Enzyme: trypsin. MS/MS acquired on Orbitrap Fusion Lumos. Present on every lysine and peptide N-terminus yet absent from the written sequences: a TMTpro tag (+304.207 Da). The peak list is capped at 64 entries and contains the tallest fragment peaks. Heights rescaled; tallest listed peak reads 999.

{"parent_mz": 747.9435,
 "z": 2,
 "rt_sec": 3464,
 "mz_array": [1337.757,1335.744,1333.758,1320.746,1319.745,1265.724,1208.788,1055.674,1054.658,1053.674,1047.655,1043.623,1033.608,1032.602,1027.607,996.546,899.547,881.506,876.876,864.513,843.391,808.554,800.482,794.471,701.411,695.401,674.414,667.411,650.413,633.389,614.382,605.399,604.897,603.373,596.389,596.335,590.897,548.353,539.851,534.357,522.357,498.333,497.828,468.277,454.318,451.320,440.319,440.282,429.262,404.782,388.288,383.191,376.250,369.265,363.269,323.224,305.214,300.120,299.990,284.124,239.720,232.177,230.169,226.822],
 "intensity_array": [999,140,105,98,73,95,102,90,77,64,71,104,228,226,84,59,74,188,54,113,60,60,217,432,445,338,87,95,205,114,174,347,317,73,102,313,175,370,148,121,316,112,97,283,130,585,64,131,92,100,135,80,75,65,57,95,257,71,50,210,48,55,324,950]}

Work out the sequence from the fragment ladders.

Since the precursor at m/z 747.9435 has charge 2+, its neutral mass is 1493.872 Da.

Series: y; read from: C-terminus; start: water plus a proton (19.018):
y1 451.320: +432.302 = K(+304.21)
y2 614.382: +163.062 = Y
y3 701.411: +87.029 = S
y4 800.482: +99.071 = V
y5 899.547: +99.065 = V
y6 1027.607: +128.060 = Q
Subtracting the last y ion from MH+: 467.27 = Y with the terminal +304.21

Stepping through the b ions from the N-terminus, beginning from a proton (1.007):
b1 468.277: +467.270 = Y with the terminal +304.21
b2 596.335: +128.058 = Q
b3 695.401: +99.066 = V
b4 794.471: +99.070 = V
b5 881.506: +87.035 = S
Gap from the last b ion to MH+ - H2O: 595.36 = a gap that may be K(+304.21) + Y (this step gives no order)

The matched peptide is YQVVSYK, calculated mass 1493.874 Da.

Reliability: 99%
Labelled peaks:
* 305.214 = tag ion
* 440.282 = a1
* 451.320 = y1
* 468.277 = b1
* 596.335 = b2
* 614.382 = y2
* 667.411 = a3
* 695.401 = b3
* 701.411 = y3
* 794.471 = b4
* 800.482 = y4
* 881.506 = b5
* 899.547 = y5
* 1027.607 = y6
Apparently also in the isolation window: KAVSTLPADVQAK [z=3] - y2 522.357, y3 650.413, b2 808.554, y5 864.513, y7 1032.602, b6 1208.788, y10 1333.758